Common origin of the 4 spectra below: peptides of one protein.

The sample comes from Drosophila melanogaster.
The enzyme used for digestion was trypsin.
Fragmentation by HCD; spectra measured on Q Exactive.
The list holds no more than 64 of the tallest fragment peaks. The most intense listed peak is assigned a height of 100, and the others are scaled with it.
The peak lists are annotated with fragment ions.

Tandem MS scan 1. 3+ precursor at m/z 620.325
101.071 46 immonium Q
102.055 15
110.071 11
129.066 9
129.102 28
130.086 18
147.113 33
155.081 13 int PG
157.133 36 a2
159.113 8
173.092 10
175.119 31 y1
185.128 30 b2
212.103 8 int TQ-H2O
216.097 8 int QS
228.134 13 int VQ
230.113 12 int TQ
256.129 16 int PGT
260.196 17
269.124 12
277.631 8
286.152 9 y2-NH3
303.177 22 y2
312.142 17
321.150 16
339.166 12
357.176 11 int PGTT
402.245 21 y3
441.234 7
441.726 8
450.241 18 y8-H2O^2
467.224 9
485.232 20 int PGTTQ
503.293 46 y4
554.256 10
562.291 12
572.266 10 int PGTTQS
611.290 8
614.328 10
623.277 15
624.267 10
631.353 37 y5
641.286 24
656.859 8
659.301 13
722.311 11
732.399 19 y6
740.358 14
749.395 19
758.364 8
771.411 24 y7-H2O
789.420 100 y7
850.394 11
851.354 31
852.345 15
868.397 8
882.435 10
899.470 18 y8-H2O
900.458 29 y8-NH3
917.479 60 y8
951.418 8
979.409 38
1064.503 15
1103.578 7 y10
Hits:
  IAPGTTQSSVQGTQTVQR (secure, 99%)

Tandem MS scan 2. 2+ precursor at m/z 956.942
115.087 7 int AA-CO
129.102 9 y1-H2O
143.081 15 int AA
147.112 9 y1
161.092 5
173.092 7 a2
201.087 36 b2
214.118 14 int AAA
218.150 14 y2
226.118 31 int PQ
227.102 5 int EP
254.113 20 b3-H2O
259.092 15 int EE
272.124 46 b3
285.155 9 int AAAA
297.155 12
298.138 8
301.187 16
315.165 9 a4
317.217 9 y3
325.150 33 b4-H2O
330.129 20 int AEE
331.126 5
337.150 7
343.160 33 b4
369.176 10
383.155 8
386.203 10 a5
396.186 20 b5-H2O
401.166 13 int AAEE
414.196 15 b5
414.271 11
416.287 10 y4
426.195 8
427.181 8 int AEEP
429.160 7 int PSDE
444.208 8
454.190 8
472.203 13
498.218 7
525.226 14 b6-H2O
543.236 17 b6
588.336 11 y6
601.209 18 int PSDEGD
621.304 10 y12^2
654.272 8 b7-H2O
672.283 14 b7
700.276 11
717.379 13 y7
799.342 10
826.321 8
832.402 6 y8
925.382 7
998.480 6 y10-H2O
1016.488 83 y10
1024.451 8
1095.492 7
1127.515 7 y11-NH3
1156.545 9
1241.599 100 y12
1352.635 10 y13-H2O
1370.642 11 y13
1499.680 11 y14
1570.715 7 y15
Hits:
  EAAAAEEPQPSDEGDVVAK (secure, 99%)

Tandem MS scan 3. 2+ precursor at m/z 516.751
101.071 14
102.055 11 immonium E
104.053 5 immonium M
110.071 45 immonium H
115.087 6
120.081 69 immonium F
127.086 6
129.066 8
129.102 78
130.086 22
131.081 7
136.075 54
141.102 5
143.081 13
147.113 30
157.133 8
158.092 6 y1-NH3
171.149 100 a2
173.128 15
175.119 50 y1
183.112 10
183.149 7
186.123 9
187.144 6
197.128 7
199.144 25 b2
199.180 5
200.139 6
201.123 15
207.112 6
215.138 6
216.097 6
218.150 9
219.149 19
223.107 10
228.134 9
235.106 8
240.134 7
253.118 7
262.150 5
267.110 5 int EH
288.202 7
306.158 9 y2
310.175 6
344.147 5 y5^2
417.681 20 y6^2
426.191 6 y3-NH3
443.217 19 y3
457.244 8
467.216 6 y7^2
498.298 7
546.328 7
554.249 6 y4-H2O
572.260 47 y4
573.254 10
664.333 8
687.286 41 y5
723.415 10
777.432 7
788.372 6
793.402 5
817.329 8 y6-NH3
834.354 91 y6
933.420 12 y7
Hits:
  VVFDEHMR (secure, 99%)

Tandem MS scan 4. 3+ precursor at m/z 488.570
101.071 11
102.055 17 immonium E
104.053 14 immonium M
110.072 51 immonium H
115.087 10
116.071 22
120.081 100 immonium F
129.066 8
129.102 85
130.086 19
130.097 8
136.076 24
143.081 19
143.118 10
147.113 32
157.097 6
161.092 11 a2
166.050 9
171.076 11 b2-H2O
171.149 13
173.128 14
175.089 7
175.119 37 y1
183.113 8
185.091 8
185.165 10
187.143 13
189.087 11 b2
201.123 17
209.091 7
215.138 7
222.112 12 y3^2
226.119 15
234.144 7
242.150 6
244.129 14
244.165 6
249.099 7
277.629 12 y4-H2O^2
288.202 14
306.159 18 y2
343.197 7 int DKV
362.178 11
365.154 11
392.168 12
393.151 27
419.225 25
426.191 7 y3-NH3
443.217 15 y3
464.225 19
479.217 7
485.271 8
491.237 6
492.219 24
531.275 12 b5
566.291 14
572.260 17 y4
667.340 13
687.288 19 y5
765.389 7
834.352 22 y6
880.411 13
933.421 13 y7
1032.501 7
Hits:
  STDKVVFDEHMR (secure, 99%)

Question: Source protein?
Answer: LD15904p (pzg, Q9VP57).

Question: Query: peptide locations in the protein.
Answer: IAPGTTQSSVQGTQTVQR (216-233), STDKVVFDEHMR (367-378), VVFDEHMR (371-378), EAAAAEEPQPSDEGDVVAK (712-730).

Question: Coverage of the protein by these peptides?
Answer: They cover 5% of the protein, 49 of its 996 residues.